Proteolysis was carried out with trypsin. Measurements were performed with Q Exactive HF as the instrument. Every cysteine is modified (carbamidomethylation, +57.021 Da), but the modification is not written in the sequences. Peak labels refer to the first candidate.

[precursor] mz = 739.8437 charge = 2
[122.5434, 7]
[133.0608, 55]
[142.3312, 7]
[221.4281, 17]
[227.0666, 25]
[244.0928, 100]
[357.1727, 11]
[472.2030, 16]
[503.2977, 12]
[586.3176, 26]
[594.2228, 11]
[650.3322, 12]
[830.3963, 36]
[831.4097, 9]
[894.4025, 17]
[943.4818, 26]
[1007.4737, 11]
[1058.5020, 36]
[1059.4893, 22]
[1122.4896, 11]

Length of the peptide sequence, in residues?
Number of residues: 13.

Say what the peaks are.
227.0666 b2-NH3; 244.0928 b2; 357.1727 b3; 472.2030 b4; 503.2977 y5; 650.3322 y6; 830.3963 y8-CH4SO; 894.4025 y8; 943.4818 y9-CH4SO; 1007.4737 y9; 1122.4896 y10

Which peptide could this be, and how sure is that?
DQIDIEDM[Oxidation]GGTLR
P(correct): 99%

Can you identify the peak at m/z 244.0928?
The signal at m/z 244.0928 corresponds to b2, namely the first 2 residues (DQ), charge 1+.